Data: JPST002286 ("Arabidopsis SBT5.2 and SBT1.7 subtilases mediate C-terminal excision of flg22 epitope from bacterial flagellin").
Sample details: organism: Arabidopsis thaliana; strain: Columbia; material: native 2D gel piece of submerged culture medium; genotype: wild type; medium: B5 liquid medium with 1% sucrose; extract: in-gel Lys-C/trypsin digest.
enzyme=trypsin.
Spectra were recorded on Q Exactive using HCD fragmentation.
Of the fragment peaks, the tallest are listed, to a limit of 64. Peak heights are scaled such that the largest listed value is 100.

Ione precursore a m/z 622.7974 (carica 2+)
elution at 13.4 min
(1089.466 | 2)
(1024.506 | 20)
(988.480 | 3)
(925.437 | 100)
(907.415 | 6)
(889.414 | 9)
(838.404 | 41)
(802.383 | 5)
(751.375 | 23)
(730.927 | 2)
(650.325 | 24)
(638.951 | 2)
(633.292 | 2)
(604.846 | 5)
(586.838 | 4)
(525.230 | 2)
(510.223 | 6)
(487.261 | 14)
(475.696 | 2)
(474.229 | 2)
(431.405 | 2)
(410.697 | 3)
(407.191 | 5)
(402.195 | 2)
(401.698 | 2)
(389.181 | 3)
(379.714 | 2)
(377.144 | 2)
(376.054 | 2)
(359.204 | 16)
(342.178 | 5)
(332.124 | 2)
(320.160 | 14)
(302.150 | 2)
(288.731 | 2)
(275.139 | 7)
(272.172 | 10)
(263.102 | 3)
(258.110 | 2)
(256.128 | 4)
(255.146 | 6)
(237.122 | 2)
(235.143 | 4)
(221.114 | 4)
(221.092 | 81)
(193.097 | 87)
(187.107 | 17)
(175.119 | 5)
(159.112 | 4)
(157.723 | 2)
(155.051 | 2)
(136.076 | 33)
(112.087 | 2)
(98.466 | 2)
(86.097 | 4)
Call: GYVSSTYQSPR
Reliability: 99%
Next best: -
Modified residues: none
Calculated monoisotopic mass: 1243.5833 Da
Bond coverage: 9 of 10
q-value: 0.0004
Order taken from the database: G1-Y2
Annotated peaks: 112.087 (immonium R-NH3), 136.076 (immonium Y), 159.112 (VS-CO internal), 175.119 (y1), 187.107 (VS internal), 193.097 (a2), 221.092 (b2), 255.146 (y2-NH3), 272.172 (y2), 302.150 (b3-H2O), 320.160 (b3), 342.178 (y3-NH3), 359.204 (y3), 389.181 (b4-H2O), 407.191 (b4), 410.697 (y7-H2O++), 487.261 (y4), 650.325 (y5), 751.375 (y6), 838.404 (y7), 925.437 (y8), 1024.506 (y9)